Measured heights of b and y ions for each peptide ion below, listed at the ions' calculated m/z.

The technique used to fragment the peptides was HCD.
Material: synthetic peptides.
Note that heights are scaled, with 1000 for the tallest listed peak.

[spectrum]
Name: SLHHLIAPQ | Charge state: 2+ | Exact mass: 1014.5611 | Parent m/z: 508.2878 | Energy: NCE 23
peak_mz|Abund|label
147.076|46|y(1)
201.123|8|b(2)
244.129|1000|y(2)
315.166|339|y(3)
338.182|17|b(3)
351.208|3|b(6)(2+)
386.727|39|b(7)(2+)
408.230|29|y(7)(2+)
428.250|7|y(4)
435.253|109|b(8)(2+)
464.772|2|y(8)(2+)
475.241|40|b(4)
541.334|5|y(5)
588.325|112|b(5)
678.393|11|y(6)
701.409|363|b(6)
772.446|771|b(7)
815.452|18|y(7)
869.499|8|b(8)

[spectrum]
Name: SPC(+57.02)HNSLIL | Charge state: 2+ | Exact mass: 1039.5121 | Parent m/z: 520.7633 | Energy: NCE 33
peak_mz|Abund|label
132.102|346|y(1)
185.092|27|b(2)
245.186|339|y(2)
298.616|131|b(5)(2+)
342.132|492|b(6)(2+)
345.123|15|b(3)
398.674|154|b(7)(2+)
455.216|22|b(8)(2+)
482.182|93|b(4)
596.225|257|b(5)
683.257|613|b(6)
796.341|1000|b(7)
909.425|169|b(8)

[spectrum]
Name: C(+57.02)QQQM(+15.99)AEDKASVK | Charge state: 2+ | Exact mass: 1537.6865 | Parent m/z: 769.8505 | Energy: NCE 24
peak_mz|Abund|label
289.096|1000|b(2)
333.213|806|y(3)
404.250|546|y(4)
417.155|555|b(3)
532.345|852|y(5)
545.214|600|b(4)
625.806|652|y(11)(2+)
847.452|588|y(8)
994.487|744|y(9)
1007.356|591|b(8)
1250.604|664|y(11)

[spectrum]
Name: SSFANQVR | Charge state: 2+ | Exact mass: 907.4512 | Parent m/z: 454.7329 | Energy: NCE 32
peak_mz|Abund|label
175.071|128|b(2)
175.119|127|y(1)
258.648|3|y(4)(2+)
274.187|85|y(2)
322.140|33|b(3)
367.701|39|y(6)(2+)
393.177|8|b(4)
402.246|90|y(3)
516.289|552|y(4)
587.326|1000|y(5)
734.394|537|y(6)
821.426|44|y(7)

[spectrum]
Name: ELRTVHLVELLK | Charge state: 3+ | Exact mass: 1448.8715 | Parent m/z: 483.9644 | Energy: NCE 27
peak_mz|Abund|label
147.113|304|y(1)
243.134|11|b(2)
260.197|71|y(2)
357.742|36|y(6)(2+)
368.709|684|b(6)(2+)
373.281|79|y(3)
425.251|367|b(7)(2+)
426.271|194|y(7)(2+)
474.785|232|b(8)(2+)
475.805|9|y(8)(2+)
500.283|35|b(4)
502.324|154|y(4)
526.329|12|y(9)(2+)
539.306|1000|b(9)(2+)
595.848|560|b(10)(2+)
599.351|287|b(5)
601.392|412|y(5)
604.380|38|y(10)(2+)
652.390|61|b(11)(2+)
660.922|9|y(11)(2+)
714.476|396|y(6)
736.410|257|b(6)
849.494|25|b(7)
851.535|26|y(7)
1077.605|24|b(9)
1190.689|15|b(10)

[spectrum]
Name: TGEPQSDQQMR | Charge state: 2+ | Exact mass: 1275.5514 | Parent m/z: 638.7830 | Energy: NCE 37
peak_mz|Abund|label
159.076|468|b(2)
175.119|197|y(1)
288.119|116|b(3)
495.227|442|y(8)(2+)
562.277|384|y(4)
677.304|163|y(5)
764.336|1000|y(6)
892.394|497|y(7)
989.447|865|y(8)
1118.490|91|y(9)

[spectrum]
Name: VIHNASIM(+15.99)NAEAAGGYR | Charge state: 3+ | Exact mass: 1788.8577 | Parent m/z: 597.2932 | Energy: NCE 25
peak_mz|Abund|label
175.119|13|y(1)
213.160|10|b(2)
262.135|29|y(5)(2+)
297.653|26|y(6)(2+)
338.182|11|y(2)
350.219|31|b(3)
368.211|27|b(7)(2+)
395.204|72|y(3)
397.693|13|y(8)(2+)
441.729|200|b(8)(2+)
452.225|530|y(4)
454.715|11|y(9)(2+)
464.262|11|b(4)
498.750|395|b(9)(2+)
523.262|574|y(5)
528.232|86|y(10)(2+)
534.269|609|b(10)(2+)
584.774|64|y(11)(2+)
594.299|939|y(6)
598.790|253|b(11)(2+)
622.331|109|b(6)
634.309|130|b(12)(2+)
669.827|37|b(13)(2+)
723.342|1000|y(7)
735.415|168|b(7)
789.360|22|y(15)(2+)
794.379|125|y(8)
882.450|167|b(8)
908.422|189|y(9)
996.493|61|b(9)
1055.458|13|y(10)
1067.530|57|b(10)
1168.542|8|y(11)
1196.573|13|b(11)

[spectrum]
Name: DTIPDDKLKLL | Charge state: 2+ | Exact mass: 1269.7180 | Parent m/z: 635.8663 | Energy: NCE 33
peak_mz|Abund|label
132.102|43|y(1)
217.082|652|b(2)
245.186|191|y(2)
330.166|36|b(3)
365.247|21|y(6)(2+)
373.281|126|y(3)
422.761|16|y(7)(2+)
427.219|4|b(4)
471.287|1000|y(8)(2+)
486.365|39|y(4)
513.777|4|b(9)(2+)
527.829|78|y(9)(2+)
578.353|3|y(10)(2+)
614.460|57|y(5)
729.487|79|y(6)
785.368|4|b(7)
844.514|62|y(7)
898.452|30|b(8)
941.567|568|y(8)
1026.547|21|b(9)
1054.651|16|y(9)
1139.631|3|b(10)